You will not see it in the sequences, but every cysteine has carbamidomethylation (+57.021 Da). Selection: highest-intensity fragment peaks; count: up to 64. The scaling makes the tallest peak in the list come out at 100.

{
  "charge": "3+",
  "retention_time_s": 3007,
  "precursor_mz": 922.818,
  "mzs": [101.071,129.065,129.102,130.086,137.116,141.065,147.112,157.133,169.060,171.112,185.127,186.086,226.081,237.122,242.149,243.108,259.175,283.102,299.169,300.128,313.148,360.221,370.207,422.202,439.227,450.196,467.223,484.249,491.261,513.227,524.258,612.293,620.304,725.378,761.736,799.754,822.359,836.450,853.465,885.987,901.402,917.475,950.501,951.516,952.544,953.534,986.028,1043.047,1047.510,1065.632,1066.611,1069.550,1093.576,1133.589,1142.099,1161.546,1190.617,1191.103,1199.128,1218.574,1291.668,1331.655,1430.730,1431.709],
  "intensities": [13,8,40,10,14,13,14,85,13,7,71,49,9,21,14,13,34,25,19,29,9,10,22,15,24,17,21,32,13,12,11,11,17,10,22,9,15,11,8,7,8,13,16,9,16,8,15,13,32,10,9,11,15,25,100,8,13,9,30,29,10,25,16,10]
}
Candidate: ALGQNPTNAEVLKVLGNPKSDEMNVK
Probability: 99%
Alternative assignments: none
Chemical formula: C118H200N34O40S; Calculated mass: 2765.4382 Da; Bonds covered: 20 of 25; Protein: Myosin light polypeptide 6 (MYL6, P60660); Residues whose order the peaks leave open: A1-L2, L12-K13, P18-K19, S20-D21, N24-V25
Labelled peaks: [(147.112, "y1"), (360.221, "y3"), (491.261, "y4"), (620.304, "y5"), (822.359, "y7"), (1047.510, "y9"), (524.258, "y9^2"), (1161.546, "y10"), (1218.574, "y11"), (1331.655, "y12"), (1430.730, "y13"), (836.450, "y15^2"), (885.987, "y16^2"), (950.501, "y17^2"), (986.028, "y18^2"), (1043.047, "y19^2"), (1093.576, "y20^2"), (1142.099, "y21^2"), (1199.128, "y22^2"), (1291.668, "y24^2"), (185.127, "b2"), (242.149, "b3"), (370.207, "b4"), (484.249, "b5"), (129.102, "y1-H2O"), (130.086, "y1-NH3"), (1133.589, "y21-NH3^2"), (467.223, "b5-NH3"), (1190.617, "b12-H2O"), (157.133, "a2"), (171.112, "int(LG)"), (186.086, "int(GQ)"), (243.108, "int(QN)"), (299.169, "int(LGQ)"), (300.128, "int(GQN)"), (313.148, "int(NPT)"), (513.227, "int(PTNAE)"), (612.293, "int(PTNAEV)"), (101.071, "imm Q")]

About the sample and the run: Organism(s): Homo sapiens. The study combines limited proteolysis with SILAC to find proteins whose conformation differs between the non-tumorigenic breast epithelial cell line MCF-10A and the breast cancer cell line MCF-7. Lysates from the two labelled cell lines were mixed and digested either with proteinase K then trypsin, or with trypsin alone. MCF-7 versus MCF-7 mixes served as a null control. The sample: material: cell lysate; method: SILAC, Q Exactive; silac pair: MCF-10A vs MCF-7. Proteins were cut into peptides with trypsin. Precursors were fragmented using HCD.